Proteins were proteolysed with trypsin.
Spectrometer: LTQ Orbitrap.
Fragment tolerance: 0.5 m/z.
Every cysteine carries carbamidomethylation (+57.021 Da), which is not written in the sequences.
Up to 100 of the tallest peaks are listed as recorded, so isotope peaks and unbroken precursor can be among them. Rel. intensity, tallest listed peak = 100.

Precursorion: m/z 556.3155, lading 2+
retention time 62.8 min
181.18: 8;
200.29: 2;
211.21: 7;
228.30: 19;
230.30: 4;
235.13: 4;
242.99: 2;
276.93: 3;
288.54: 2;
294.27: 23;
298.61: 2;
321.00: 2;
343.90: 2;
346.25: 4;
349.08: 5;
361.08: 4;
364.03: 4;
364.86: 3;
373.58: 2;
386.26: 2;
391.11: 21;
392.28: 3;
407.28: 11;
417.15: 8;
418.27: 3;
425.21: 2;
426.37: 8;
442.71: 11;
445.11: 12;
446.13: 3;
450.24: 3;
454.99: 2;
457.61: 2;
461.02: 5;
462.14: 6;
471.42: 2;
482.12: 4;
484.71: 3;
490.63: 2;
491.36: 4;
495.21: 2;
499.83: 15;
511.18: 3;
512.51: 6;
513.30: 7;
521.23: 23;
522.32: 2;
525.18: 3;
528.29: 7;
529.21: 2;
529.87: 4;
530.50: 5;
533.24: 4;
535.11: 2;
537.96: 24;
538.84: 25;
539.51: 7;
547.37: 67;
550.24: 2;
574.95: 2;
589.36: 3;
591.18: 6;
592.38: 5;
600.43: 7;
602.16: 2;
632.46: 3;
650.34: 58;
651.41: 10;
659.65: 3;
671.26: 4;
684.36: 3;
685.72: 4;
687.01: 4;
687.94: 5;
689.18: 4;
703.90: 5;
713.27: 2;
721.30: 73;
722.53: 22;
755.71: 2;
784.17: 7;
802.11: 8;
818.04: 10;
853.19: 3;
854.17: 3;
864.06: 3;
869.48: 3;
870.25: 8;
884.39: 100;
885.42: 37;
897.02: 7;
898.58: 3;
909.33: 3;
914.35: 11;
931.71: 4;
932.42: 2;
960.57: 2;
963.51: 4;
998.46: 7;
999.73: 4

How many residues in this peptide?
9 amino acid residues.

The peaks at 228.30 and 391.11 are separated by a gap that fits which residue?
Observed 162.81, residue mass 163.06, matched to tyrosine (Y).

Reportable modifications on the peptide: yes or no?
Yes. What should be reported: a heavy SILAC label on R9.

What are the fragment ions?
181.18 y1, 228.30 b2, 294.27 y2, 391.11 b3, 392.28 b3 isotope, 407.28 y3, 442.71 y7++, 445.11 b4-NH3, 446.13 b4-NH3 isotope, 462.14 b4, 499.83 y8++, 521.23 y4, 522.32 y4 isotope, 547.37 p-H2O++, 591.18 b5, 650.34 y5, 651.41 y5 isotope, 721.30 y6, 884.39 y7, 885.42 y7 isotope, 914.35 b8-NH3, 998.46 y8

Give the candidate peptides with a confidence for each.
{"LNYAENLLR(+6.02)": "high, 99%"}

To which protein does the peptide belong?
Acetoacetyl-CoA synthetase (Aacs, Q9D2R0), residues 99 to 107.

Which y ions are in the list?
y1, y2, y3, y4, y5, y6, y7 and y8.

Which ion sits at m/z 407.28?
The annotation at m/z 407.28 is y3, which stands for the last 3 residues (LLR), charge 1+.

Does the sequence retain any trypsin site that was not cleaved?
No missed cleavages.